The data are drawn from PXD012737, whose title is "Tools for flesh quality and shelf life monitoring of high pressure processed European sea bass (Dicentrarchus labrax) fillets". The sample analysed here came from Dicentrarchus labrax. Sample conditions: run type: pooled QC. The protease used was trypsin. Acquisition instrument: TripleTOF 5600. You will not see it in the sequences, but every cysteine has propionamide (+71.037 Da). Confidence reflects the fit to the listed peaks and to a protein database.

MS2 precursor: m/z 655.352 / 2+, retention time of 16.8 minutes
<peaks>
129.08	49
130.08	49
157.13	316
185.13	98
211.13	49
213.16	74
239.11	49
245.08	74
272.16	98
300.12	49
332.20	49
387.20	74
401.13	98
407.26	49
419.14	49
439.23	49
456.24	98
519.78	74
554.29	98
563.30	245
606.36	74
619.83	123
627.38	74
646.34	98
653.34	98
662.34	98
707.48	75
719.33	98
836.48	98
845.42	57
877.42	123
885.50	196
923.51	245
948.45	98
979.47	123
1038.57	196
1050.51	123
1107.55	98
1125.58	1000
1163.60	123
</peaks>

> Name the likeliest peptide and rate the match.
- ALSDSETKAFLK - high, 99%

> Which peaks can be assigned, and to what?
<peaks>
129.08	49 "none"
130.08	49 "y1-NH3"
157.13	316 "a2"
185.13	98 "b2"
211.13	49 "none"
213.16	74 "none"
239.11	49 "none"
245.08	74 "none"
272.16	98 "b3"
300.12	49 "none"
332.20	49 "int. AFL"
387.20	74 "none"
401.13	98 "none"
407.26	49 "y3"
419.14	49 "int. SDSE"
439.23	49 "none"
456.24	98 "none"
519.78	74 "y9^2+"
554.29	98 "y10-H2O^2+"
563.30	245 "y10^2+"
606.36	74 "none"
619.83	123 "y11^2+"
627.38	74 "none"
646.34	98 "parent-H2O^2+"
653.34	98 "none"
662.34	98 "none"
707.48	75 "none"
719.33	98 "none"
836.48	98 "y7"
845.42	57 "none"
877.42	123 "none"
885.50	196 "none"
923.51	245 "y8"
948.45	98 "none"
979.47	123 "none"
1038.57	196 "none"
1050.51	123 "b10"
1107.55	98 "y10-H2O"
1125.58	1000 "y10"
1163.60	123 "b11"
</peaks>

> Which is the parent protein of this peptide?
Parvalbumin (LOC127356073, A0A8C4DZQ1), residues 77 to 88.

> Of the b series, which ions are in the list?
b2, b3, b10 and b11.